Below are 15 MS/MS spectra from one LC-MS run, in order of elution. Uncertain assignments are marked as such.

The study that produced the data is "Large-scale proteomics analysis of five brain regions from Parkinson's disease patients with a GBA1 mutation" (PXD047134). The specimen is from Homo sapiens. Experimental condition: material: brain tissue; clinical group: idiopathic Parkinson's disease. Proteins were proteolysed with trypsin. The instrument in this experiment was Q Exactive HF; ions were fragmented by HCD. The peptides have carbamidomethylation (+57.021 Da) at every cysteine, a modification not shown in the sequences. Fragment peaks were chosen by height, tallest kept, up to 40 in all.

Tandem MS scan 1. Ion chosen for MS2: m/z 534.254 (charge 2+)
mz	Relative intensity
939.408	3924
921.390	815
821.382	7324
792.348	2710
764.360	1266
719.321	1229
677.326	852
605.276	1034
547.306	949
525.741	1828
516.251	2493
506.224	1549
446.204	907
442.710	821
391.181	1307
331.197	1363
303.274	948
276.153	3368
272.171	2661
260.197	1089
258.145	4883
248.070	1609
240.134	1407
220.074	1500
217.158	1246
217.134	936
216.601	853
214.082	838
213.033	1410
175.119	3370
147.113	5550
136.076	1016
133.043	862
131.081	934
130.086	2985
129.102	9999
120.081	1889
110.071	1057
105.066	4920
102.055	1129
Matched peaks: 147.113 is y1, 276.153 is y2, 391.181 is y3, 605.276 is y5, 719.321 is y6, 939.408 is y8, 677.326 is b6, 792.348 is b7, 921.390 is b8, 129.102 is y1-H2O, 130.086 is y1-NH3, 258.145 is y2-H2O, 446.204 is b4-NH3, 764.360 is a7, 525.741 is parent-NH3^2+, 102.055 is immonium E, 136.076 is immonium Y
Leading candidate: KGYNVN(+0.98)DEK (confident)
Molecular formula: C45H70N12O18; Calculated mass: 1066.4931 Da; Explained intensity: 52%; Cleavages seen: 6 of 8

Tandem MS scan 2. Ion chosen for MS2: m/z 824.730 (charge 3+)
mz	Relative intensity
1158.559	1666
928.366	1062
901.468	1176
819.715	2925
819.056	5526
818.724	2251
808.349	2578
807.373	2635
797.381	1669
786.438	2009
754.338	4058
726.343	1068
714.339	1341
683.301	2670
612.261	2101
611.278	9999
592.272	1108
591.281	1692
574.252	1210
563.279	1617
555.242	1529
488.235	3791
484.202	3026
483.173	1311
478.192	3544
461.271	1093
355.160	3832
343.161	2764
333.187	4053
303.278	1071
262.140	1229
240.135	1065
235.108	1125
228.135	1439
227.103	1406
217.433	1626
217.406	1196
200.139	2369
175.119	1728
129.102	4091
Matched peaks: 262.140 is y2, 488.235 is y4, 786.438 is y7, 901.468 is y8, 1158.559 is y10, 228.135 is b2, 129.102 is y1-H2O, 592.272 is b10-H2O^2+, 200.139 is a2, 818.724 is parent-H2O^3+, 819.056 is parent-NH3^3+
Leading candidate: QVEKN(+0.98)DDDQKIEQDGIKPEDK (possible); or QVEKNDDDQ(+0.98)KIEQDGIKPEDK (unlikely)
The site of the modification is ambiguous.

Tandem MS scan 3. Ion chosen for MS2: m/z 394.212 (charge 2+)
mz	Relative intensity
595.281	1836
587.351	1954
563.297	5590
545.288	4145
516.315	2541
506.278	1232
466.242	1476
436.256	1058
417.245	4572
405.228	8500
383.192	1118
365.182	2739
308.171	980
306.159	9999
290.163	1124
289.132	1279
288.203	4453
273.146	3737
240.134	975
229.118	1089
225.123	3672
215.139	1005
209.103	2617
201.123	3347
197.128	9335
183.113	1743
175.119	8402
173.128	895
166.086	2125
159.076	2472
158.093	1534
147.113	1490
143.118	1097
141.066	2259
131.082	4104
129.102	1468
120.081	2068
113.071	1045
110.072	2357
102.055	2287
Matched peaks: no ion series assigned
Leading candidate: unidentified

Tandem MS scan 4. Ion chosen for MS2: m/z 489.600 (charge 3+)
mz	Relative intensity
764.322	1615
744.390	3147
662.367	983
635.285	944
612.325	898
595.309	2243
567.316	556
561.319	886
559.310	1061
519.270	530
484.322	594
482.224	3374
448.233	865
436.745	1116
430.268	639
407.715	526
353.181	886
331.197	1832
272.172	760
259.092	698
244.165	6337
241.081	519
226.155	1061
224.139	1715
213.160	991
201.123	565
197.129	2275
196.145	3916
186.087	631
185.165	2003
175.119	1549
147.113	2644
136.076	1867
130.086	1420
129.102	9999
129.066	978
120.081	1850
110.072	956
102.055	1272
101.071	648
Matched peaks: 147.113 is y1, 244.165 is y2, 331.197 is y3, 430.268 is y4, 559.310 is y5, 744.390 is y7, 436.745 is y8^2+, 353.181 is b3, 482.224 is b4, 595.309 is b5, 519.270 is b9^2+, 612.325 is b11^2+, 129.102 is y1-H2O, 130.086 is y1-NH3, 226.155 is y2-H2O, 224.139 is b2-H2O, 101.071 is a1, 567.316 is a5, 186.087 is int GQ, 241.081 is int E(-18.01)E, 102.055 is immonium E
Leading candidate: QIE(-18.01)ELKGQEVSPK (possible); or QIEE(-18.01)LKGQEVSPK (unlikely)
The site of the modification is ambiguous.

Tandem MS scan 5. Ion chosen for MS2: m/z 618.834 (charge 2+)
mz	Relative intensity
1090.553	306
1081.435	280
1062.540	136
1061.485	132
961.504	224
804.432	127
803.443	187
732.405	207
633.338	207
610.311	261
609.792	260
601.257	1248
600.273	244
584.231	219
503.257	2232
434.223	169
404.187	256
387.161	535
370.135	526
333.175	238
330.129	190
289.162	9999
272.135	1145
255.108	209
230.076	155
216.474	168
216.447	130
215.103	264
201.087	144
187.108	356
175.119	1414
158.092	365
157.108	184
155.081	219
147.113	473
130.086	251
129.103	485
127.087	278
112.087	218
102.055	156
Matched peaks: 147.113 is y1, 333.175 is y3, 434.223 is y4, 633.338 is b5, 732.405 is b6, 803.443 is b7, 961.504 is b9, 1090.553 is b10, 129.103 is y1-H2O, 130.086 is y1-NH3, 1062.540 is y10-H2O, 610.311 is parent-NH3^2+, 102.055 is immonium E, 112.087 is immonium R-NH3
Leading candidate: RYLAEVATGEK (probable)
Molecular formula: C54H89N15O18; Calculated mass: 1235.6510 Da; Explained intensity: 14%; Cleavages seen: 6 of 10; Peptide ends: one end was not made by the enzyme

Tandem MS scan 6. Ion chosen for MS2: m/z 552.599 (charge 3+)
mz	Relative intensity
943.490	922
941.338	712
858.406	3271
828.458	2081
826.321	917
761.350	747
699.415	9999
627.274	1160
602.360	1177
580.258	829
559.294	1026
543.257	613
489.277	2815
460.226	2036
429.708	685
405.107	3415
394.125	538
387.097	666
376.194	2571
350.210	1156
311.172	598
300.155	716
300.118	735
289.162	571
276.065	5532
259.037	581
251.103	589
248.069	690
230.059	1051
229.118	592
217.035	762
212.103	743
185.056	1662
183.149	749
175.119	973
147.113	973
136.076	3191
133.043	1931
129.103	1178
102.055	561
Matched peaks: 175.119 is y1, 289.162 is y3, 460.226 is y6, 559.294 is y7, 761.350 is y9, 858.406 is y10, 429.708 is y10^2+, 627.274 is b7
Leading candidate: TDGAAPNVAPSDVGGGGGR picked at isotope +1 (probable)
Molecular formula: C66H107N23O27; Calculated mass: 1653.7707 Da; Explained intensity: 17%; Cleavages seen: 7 of 18

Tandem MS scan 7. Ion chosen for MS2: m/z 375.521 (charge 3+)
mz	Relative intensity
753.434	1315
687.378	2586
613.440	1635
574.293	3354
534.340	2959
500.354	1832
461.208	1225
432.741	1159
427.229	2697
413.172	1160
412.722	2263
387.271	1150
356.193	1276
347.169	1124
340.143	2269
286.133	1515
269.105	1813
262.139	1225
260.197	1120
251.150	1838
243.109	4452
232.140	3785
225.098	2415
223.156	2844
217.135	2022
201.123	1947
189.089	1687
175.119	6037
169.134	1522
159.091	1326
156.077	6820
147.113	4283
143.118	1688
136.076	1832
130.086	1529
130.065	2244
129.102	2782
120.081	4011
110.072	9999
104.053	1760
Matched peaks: 156.077 is y1, 243.109 is y2, 356.193 is y3, 427.229 is y4, 225.098 is y2-H2O, 110.072 is immonium H, 159.091 is immonium W
Leading candidate: SSHTWVALSH (confident)
Molecular formula: C50H73N15O15; Calculated mass: 1123.5411 Da; Explained intensity: 29%; Cleavages seen: 4 of 9; Peptide ends: one end was not made by the enzyme

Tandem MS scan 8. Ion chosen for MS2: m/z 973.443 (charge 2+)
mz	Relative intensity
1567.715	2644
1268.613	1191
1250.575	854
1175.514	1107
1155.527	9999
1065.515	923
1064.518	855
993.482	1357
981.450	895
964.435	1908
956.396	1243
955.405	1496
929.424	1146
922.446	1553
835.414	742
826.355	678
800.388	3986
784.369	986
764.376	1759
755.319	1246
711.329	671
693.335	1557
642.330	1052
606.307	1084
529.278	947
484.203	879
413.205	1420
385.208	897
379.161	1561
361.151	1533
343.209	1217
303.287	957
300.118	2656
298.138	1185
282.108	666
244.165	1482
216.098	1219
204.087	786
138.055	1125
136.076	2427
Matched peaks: 529.278 is y4, 800.388 is y7, 929.424 is y8, 1155.527 is y10, 1268.613 is y11, 1567.715 is y14, 784.369 is y14^2+, 216.098 is b2, 379.161 is b3, 361.151 is b3-H2O, 964.435 is parent-H2O^2+, 282.108 is int PSD-H2O, 300.118 is int PSD, 413.205 is int PSDL, 136.076 is immonium Y
Leading candidate: QSYPSDLPEEPSSPQER (probable)
Molecular formula: C82H124N22O33; Calculated mass: 1944.8701 Da; Explained intensity: 55%; Cleavages seen: 7 of 16; Peptide ends: one end was not made by the enzyme

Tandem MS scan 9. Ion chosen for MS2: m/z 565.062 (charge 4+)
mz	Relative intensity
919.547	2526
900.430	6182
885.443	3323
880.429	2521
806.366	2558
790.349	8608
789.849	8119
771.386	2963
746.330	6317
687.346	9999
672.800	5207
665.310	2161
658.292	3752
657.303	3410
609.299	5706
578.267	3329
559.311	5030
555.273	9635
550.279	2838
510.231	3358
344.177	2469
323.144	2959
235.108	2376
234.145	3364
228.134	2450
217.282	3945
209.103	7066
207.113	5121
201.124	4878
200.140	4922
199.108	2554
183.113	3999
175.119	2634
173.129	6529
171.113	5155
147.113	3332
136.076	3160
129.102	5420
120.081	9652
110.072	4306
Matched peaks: 147.113 is y1, 559.311 is y5, 510.231 is b5, 609.299 is b6, 129.102 is y1-H2O, 110.072 is immonium H
Leading candidate: VHDSAVVAPVKN(+0.98)QGPVVPESVK (possible)

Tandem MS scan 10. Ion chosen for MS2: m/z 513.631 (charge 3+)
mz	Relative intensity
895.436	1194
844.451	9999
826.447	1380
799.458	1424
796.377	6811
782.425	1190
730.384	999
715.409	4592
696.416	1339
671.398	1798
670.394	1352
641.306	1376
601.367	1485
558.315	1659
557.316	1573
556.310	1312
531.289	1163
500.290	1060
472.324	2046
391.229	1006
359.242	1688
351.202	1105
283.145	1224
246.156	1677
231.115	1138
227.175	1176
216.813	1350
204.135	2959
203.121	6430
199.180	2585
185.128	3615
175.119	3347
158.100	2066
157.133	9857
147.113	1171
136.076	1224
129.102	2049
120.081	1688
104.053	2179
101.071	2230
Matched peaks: 175.119 is y1, 531.289 is y5, 730.384 is y7, 696.416 is b6, 826.447 is y8-NH3, 101.071 is immonium Q
Leading candidate: RLLQQGLAQVEAGR (possible)

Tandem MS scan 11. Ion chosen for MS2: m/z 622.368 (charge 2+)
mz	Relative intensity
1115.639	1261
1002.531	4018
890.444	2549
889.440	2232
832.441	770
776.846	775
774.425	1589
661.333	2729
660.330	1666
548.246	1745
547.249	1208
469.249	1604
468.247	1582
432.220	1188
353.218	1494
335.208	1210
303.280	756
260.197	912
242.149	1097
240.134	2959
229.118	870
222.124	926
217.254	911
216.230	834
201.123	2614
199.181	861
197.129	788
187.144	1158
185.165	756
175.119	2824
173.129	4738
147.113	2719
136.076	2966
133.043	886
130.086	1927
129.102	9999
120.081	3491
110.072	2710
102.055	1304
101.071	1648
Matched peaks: 147.113 is y1, 260.197 is y2, 832.441 is y7, 1115.639 is y10, 129.102 is y1-H2O, 130.086 is y1-NH3, 101.071 is immonium Q, 102.055 is immonium E
Leading candidate: KLGIN(+0.98)SLQELK (likely); or KLGINSLQ(+0.98)ELK (unlikely)
The site of the modification is ambiguous.

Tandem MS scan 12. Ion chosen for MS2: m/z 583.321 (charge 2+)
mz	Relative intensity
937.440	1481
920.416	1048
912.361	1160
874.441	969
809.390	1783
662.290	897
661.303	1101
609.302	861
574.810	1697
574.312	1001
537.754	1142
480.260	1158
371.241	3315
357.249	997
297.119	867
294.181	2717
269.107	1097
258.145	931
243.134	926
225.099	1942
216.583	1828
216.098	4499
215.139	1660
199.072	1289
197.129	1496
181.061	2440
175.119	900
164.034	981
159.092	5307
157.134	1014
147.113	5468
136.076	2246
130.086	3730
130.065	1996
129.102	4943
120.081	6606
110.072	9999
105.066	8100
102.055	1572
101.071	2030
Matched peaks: 147.113 is y1, 129.102 is y1-H2O, 130.086 is y1-NH3, 258.145 is y2-NH3, 297.119 is b3-NH3, 661.303 is b6-H2O, 662.290 is b6-NH3, 874.441 is b8-NH3, 101.071 is a1, 574.312 is parent-H2O^2+, 574.810 is parent-NH3^2+, 102.055 is immonium E, 110.072 is immonium H
Leading candidate: QANVEHLVQK (possible)

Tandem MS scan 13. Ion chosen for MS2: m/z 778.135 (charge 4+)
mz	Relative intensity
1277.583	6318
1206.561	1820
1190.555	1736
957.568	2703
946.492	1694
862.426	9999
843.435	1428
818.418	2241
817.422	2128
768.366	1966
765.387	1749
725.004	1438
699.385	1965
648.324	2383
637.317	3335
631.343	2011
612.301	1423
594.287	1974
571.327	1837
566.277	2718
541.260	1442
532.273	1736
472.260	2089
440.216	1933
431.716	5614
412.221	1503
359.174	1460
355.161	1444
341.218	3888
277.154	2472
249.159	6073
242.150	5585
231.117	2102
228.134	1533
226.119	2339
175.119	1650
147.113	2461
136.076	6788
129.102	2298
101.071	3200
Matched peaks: 147.113 is y1, 566.277 is y6, 637.317 is y7, 862.426 is y9, 431.716 is y9^2+, 242.150 is b2, 341.218 is b3, 472.260 is b4, 571.327 is b5, 699.385 is b6, 129.102 is y1-H2O, 355.161 is int PEQ, 359.174 is int QVM, 412.221 is int VQPS, 101.071 is immonium Q
Leading candidate: IQVMVQPSEDIVRPEN(+0.98)GPEQPQAGSSTSK (possible)

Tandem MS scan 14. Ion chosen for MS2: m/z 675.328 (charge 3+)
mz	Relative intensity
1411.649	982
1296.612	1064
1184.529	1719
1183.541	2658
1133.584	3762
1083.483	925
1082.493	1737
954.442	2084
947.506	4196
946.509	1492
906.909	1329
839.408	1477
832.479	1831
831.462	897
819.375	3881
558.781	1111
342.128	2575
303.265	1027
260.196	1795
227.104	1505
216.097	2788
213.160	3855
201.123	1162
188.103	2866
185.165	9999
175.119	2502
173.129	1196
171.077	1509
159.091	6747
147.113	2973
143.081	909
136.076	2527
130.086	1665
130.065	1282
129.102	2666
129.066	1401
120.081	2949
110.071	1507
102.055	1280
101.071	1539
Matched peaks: 175.119 is y1, 839.408 is y6, 954.442 is y7, 1082.493 is y8, 1183.541 is y9, 1411.649 is y11, 819.375 is y13^2+, 213.160 is b2, 185.165 is a2, 342.128 is int PED, 101.071 is immonium Q, 102.055 is immonium E, 120.081 is immonium F
Leading candidate: VLSSPEDLTQDFEEMKR (confident)
Molecular formula: C86H138N22O32S; Calculated mass: 2022.9568 Da; Explained intensity: 41%; Cleavages seen: 8 of 16; Peptide ends: one end was not made by the enzyme

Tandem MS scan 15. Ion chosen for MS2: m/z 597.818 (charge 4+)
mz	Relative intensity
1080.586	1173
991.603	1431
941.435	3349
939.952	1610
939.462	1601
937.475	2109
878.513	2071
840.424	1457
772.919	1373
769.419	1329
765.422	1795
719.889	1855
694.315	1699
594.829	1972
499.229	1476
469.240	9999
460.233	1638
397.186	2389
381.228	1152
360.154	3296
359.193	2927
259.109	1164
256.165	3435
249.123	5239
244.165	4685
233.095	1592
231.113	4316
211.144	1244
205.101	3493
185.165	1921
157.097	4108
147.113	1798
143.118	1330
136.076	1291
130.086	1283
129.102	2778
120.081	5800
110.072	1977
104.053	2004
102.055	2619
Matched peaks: 147.113 is y1, 594.829 is y11^2+, 772.919 is y15^2+, 129.102 is y1-H2O, 130.086 is y1-NH3, 102.055 is immonium E, 110.072 is immonium H
Leading candidate: TTTVVNVEGDALGAGILHHLN(+0.98)QK (unlikely); or GPAPQDQAGPGGAPRVASRNLFPK (unlikely); or TTTVVNVEGDALGAGILHHLNQ(+0.98)K (unlikely)